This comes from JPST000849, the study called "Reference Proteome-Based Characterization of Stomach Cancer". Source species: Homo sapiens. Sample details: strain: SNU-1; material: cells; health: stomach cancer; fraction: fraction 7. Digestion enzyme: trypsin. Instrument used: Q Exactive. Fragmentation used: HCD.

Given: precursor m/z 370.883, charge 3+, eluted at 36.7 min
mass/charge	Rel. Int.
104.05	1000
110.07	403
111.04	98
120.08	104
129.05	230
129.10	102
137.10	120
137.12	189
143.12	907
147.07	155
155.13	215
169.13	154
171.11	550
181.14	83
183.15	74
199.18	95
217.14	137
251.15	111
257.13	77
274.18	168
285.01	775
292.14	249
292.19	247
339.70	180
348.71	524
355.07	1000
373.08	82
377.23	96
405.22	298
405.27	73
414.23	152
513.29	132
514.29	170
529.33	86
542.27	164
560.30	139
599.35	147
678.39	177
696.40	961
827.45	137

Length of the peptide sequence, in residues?
10 residues in total.

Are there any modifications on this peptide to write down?
Yes, modified as follows: a heavy SILAC label on K10.

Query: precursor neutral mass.
1109.627 Da, the result of (m/z minus 1.00728) times 3.

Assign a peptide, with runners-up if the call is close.
IGIMPGHIHK[+8.0142]
How sure: 99%
Alternative assignments: none

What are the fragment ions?
104.05 imm M | 110.07 imm H | 137.12 y1-H2O | 143.12 a2 | 155.13 y1 | 171.11 b2 | 251.15 internal HI | 274.18 y2-H2O | 292.14 internal PGH | 292.19 y2 | 348.71 y6(2+) | 405.22 internal PGHI | 405.27 y3 | 414.23 y7(2+) | 599.35 y5 | 696.40 y6 | 827.45 y7

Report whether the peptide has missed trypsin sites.
No, none.

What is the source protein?
Succinate--CoA ligase [ADP/GDP-forming] subunit alpha, mitochondrial (SUCLG1, P53597), residues 183 to 192.

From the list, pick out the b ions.
b2.

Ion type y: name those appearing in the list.
y1, y2, y3, y5, y6 and y7.